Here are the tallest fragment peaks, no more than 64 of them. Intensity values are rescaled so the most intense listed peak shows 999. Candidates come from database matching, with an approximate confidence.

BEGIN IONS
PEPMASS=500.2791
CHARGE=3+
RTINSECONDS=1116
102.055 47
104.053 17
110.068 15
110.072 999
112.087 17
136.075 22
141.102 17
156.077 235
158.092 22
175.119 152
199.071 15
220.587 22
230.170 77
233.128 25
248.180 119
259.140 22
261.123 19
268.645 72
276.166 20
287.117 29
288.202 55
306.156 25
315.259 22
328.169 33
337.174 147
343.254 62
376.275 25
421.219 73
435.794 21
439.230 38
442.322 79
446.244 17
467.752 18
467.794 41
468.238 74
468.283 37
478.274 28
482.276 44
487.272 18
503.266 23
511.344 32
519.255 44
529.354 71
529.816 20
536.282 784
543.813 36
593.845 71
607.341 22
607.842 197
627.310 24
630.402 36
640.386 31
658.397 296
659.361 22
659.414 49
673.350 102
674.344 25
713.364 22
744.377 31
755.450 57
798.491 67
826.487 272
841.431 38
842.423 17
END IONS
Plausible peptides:
- [TMT6plex]-IVSEPAHPYTR | 99%
Share of listed intensity explained: 73%
Cleavages seen: 10 of 10
Source protein: ABC transporter ATP-binding protein (DQK91_19540, A0A6P1ZCY3)
Organism: Oceanidesulfovibrio marinus
Neutral mass: 1497.815 Da
Residues the ladder does not order: none
Peaks accounted for:
175.119,y1
276.166,y2
439.230,y3
536.282,y4
268.645,y4++
337.174,y5++
744.377,y6
841.431,y7
421.219,y7++
343.254,b1
442.322,b2
529.354,b3
658.397,b4
755.450,b5
826.487,b6
482.276,b7++
158.092,y1-NH3
259.140,y2-NH3
519.255,y4-NH3
328.169,y5-H2O++
511.344,b3-H2O
640.386,b4-H2O
315.259,a1
630.402,a4
798.491,a6
233.128,internal PY-CO
261.123,internal PY
306.156,internal PAH
102.055,immonium E
110.072,immonium H
112.087,immonium R-NH3
136.075,immonium Y
230.170,whole tag

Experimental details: This sample is of Oceanidesulfovibrio marinus origin. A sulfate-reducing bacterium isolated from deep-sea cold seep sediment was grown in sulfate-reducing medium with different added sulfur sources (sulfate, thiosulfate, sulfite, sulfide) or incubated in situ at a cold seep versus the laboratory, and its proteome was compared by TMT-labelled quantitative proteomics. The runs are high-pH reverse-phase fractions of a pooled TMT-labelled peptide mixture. Sample conditions: run type: fraction series; strain: CS1; material: cells. Proteins were proteolysed with trypsin. Precursors were fragmented using HCD; instrument: Q Exactive Plus.